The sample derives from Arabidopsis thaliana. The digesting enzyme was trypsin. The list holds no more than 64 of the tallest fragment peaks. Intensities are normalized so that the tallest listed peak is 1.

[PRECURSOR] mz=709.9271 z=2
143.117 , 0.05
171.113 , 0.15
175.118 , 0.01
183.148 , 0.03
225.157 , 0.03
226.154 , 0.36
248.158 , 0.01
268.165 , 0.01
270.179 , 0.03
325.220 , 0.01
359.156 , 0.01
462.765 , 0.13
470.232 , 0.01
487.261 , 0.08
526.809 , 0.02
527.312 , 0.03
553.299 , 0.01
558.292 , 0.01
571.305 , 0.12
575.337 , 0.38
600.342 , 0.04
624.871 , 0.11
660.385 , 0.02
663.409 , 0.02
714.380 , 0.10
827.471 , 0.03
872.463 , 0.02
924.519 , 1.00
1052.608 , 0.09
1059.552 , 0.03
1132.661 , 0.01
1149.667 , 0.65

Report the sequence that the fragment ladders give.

A precursor at m/z 709.9271 with charge 2+ means a neutral mass of 1417.840 Da.

y-ion series, C-terminus onward, starting at 19.018 (water plus a proton):
y1 175.118: +156.100 = R
y ion 487.261: +312.143 = an unresolved gap
y ion 600.342: +113.081 = L/I
y ion 714.380: +114.038 = N
y ion 827.471: +113.091 = L/I
y ion 924.519: +97.048 = P
y ion 1052.608: +128.089 = K
y ion 1149.667: +97.059 = P
Mass difference, last y ion to MH+: 269.18 = a gap, perhaps L/I + R

b fragments, read from the N-terminus, starting with one proton (1.007):
b2 171.113: +170.106 = a gap, perhaps A + V, or G + L/I
b3 270.179: +99.066 = V

Sequence with mass gaps: [170.106]VPKPLNL[312.143]R. L stands for leucine or isoleucine, which have the same mass.

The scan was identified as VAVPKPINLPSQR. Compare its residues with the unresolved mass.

VA accounts for the 170.106 gap (calc. 170.106).
PSQ accounts for the 312.143 gap (calc. 312.143).
Whole peptide: calculated 1417.841 Da, measured 1417.840.

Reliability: secure
Fragment annotation:
- 924.52: y8
- 1149.67: y10
- 575.34: y10^2
- 226.15: internal-PK
- 171.11: b2
- 462.77: y8^2
- 624.87: y11^2
- 714.38: y6
- 1052.61: y9
- 487.26: y4
- 143.12: a2
- 600.34: y5
- 827.47: y7
- 270.18: b3
- 526.81: y9^2
- 660.39: y12^2
- 470.23: y4-NH3
- 325.22: internal-VPK
- 268.17: internal-AVP
- 175.12: y1